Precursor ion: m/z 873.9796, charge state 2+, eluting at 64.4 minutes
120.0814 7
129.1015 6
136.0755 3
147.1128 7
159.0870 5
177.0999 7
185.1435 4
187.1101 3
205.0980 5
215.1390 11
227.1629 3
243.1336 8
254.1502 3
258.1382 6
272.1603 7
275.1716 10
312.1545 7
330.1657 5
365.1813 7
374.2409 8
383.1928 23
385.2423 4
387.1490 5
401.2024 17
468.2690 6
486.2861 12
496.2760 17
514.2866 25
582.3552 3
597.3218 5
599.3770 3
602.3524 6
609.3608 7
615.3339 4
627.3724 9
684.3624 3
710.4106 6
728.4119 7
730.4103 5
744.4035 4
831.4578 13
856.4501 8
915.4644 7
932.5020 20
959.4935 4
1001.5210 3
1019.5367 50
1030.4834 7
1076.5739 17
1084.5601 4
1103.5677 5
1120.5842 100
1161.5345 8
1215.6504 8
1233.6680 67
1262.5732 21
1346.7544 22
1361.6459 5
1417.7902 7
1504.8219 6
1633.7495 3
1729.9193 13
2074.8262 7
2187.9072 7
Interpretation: ELSALLTSTTQDLVQK, 99%
Modifications: none; Formula: C75H131N19O28; Calculated monoisotopic mass: 1745.9411 Da; Mass error: +2.0 ppm; Backbone bonds with an ion: 13 of 15; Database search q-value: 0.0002; Protein match: Type-4 ice-structuring protein LS-12-like (AOXY_G28170, A0AAD8CN97); Residues: 43-58; Observed mass: 1745.945 Da; Order taken from the database: E1-L2, D12-L13
Explained peaks:
1120.5842 y10
1233.6680 y11
1019.5367 y9
514.2866 b5
383.1928 b4-18
1346.7544 y12
932.5020 y8
401.2024 b4
496.2760 b5-18
831.4578 y7
215.1390 a2
275.1716 y2
627.3724 b6
243.1336 b2
1215.6504 y11-18
374.2409 y3
312.1545 b3-18
728.4119 b7
1417.7902 y13
147.1128 y1
609.3608 b6-18
272.1603 int LSA
710.4106 b7-18
1504.8219 y14
129.1015 y1-18
602.3524 y5
330.1657 b3
1103.5677 y10-17
730.4103 y6
385.2423 int LSAL
744.4035 y14-17^2
254.1502 int LSA-18
1001.5210 y9-18
599.3770 a6

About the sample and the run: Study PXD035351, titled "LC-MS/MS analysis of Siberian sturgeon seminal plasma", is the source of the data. Derived from Acipenser baerii. Experimental condition: material: seminal plasma; treatment: LH-RH injection. Protease used: trypsin. Instrument: Orbitrap Exploris 480.